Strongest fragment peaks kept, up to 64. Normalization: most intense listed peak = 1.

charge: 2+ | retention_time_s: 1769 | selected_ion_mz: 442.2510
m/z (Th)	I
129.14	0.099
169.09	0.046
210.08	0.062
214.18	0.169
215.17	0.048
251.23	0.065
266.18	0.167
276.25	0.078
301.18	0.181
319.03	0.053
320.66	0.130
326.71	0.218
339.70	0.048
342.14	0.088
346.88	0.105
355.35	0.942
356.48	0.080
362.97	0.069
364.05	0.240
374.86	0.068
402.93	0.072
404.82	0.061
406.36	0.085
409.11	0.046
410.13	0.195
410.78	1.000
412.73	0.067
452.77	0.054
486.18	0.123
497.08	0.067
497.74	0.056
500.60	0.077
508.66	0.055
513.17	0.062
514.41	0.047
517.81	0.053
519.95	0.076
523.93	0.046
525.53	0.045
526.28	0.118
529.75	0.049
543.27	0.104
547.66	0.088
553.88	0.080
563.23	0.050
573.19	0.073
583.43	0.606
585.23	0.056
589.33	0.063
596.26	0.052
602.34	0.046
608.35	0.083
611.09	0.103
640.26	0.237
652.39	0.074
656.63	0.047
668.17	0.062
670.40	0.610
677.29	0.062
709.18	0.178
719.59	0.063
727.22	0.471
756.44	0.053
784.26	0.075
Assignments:
m/z 276.25: y(2) +EK
m/z 486.18: y(4) +PL
m/z 583.43: y(5) +P
m/z 670.40: y(6) +S
m/z 214.18: b(2) +[Carbamidomethyl]-VG
m/z 301.18: b(3) +S
m/z 608.35: b(6) +PPL
m/z 652.39: y(6)-H2O
m/z 326.71: y(6)-H2O^2
m/z 355.35: y(7)-H2O^2
m/z 129.14: a(1) or y(1)-H2O
Proposed sequence: [Carbamidomethyl]-VGSPPLEK
Probability correct: 75%

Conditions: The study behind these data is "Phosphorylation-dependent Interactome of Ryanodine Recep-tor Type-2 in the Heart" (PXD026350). Organism(s): Mus musculus. Recorded for this sample: material: heart ventricle lysate. The peptides result from digestion with trypsin. Data were collected with CID fragmentation on LTQ Orbitrap Discovery. MS2 resolution: low (0.5 m/z tolerance).